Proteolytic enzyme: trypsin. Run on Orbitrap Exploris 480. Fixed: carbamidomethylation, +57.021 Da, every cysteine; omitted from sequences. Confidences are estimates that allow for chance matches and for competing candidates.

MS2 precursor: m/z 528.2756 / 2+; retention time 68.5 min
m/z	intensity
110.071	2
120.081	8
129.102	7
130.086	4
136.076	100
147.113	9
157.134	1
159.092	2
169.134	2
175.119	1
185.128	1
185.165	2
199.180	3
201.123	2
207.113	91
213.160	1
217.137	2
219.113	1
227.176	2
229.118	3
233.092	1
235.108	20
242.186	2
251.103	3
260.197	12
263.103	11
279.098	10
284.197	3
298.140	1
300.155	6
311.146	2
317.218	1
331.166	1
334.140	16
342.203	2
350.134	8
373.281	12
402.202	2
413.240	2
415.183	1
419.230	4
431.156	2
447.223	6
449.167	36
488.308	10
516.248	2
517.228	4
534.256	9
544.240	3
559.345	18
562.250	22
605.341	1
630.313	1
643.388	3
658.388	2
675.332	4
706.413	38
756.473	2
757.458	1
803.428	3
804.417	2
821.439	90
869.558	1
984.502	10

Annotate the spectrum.
147.113	y1
260.197	y2
373.281	y3
488.308	y4
559.345	y5
706.413	y6
821.439	y7
984.502	y8
235.108	b2
350.134	b3
129.102	y1-H2O
130.086	y1-NH3
242.186	y2-H2O
803.428	y7-H2O
804.417	y7-NH3
207.113	a2
199.180	int LL-CO
201.123	int DL-CO
219.113	int FA
227.176	int LL
229.118	int DL
251.103	int YD-CO
263.103	int DF
279.098	int YD
300.155	int ADL
334.140	int DFA
342.203	int DLL
413.240	int ADLL
447.223	int FADL
449.167	int DFAD
120.081	immonium F
136.076	immonium Y

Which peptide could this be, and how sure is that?
AYDFADLLK, high